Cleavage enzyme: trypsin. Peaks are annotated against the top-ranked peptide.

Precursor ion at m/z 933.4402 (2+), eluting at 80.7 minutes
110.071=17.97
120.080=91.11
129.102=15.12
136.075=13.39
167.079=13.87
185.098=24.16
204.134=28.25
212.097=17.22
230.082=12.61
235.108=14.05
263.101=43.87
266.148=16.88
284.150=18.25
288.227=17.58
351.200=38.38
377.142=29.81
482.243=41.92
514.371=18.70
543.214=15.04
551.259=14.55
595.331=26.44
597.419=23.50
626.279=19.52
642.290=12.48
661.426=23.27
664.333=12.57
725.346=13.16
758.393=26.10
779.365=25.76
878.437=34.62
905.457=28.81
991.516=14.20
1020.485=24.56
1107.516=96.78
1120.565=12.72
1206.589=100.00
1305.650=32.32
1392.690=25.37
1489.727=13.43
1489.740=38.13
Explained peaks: 204.134 y2, 351.200 y3, 482.243 y4, 595.331 y5, 758.393 y6, 905.457 y7, 1020.485 y8, 1107.516 y9, 1206.589 y10, 1305.650 y11, 1392.690 y12, 1489.740 y13, 263.101 b2, 377.142 b3, 129.102 y1-H2O, 543.214 b5-H2O, 642.290 b6-H2O, 235.108 a2, 120.080 immonium F, 136.075 immonium Y
ID: FDNPSVVSDFYLMFGK, probability 99%
Monoisotopic mass: 1864.8706 Da
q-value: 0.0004
Neutral mass: 1864.866 Da
Stretches of unproven order: F1-D2, G15-K16